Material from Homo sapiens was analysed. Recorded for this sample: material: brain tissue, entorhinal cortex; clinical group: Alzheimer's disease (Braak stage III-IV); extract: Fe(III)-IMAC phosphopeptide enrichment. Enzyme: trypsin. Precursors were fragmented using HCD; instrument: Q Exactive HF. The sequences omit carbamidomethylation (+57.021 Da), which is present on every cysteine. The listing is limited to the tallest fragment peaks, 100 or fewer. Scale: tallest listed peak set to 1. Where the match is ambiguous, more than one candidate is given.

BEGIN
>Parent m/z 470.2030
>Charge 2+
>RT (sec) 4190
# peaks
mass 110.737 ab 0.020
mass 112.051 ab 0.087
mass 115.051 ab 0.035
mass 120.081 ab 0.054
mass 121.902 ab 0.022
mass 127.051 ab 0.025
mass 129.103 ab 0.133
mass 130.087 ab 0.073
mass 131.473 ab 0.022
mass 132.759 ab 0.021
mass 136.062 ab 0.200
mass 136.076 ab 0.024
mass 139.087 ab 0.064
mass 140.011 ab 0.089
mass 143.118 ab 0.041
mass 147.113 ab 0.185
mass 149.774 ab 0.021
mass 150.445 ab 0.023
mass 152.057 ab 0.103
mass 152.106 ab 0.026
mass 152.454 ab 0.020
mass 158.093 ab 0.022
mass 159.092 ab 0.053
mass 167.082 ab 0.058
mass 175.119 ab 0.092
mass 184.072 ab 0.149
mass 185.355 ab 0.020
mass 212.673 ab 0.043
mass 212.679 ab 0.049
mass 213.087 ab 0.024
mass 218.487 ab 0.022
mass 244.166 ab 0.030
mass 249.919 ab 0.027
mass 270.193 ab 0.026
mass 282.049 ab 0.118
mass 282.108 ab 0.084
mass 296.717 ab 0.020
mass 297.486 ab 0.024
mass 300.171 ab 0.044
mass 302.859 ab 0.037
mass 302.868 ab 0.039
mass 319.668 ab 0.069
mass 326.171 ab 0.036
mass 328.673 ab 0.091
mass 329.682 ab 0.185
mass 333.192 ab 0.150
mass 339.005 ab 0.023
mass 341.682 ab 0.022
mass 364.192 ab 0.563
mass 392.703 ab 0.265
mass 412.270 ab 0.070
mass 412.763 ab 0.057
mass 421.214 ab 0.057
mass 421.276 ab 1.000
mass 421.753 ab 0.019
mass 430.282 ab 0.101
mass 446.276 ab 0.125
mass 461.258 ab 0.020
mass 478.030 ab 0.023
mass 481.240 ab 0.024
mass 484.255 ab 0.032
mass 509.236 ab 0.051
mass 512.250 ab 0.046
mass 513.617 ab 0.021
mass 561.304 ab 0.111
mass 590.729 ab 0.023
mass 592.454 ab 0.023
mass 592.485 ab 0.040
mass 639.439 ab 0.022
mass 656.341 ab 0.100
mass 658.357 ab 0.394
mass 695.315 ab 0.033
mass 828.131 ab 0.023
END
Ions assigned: 115.051 [b2]; 129.103 [y1-H2O]; 130.087 [y1-NH3]; 147.113 [y1]; 159.092 [imm W]; 184.072 [b3-H3PO4]; 213.087 [PD internal]; 282.049 [b3]; 300.171 [LW internal]; 326.171 [PDL internal]; 329.682 [y5^2]; 333.192 [y2]; 364.192 [y6-H3PO4^2]; 392.703 [y7-H3PO4^2]; 421.214 [p-H3PO4^2]; 446.276 [y3]; 509.236 [b6-H3PO4]; 512.250 [PDLW internal]; 561.304 [y4]; 658.357 [y5]; 695.315 [b7-H3PO4]
Proposed peptide: GGS(ph)PDLWK
P(correct): 99%
Other candidates: n/a
Molecular formula: C39H59N10O15P; Intensity explained: 46%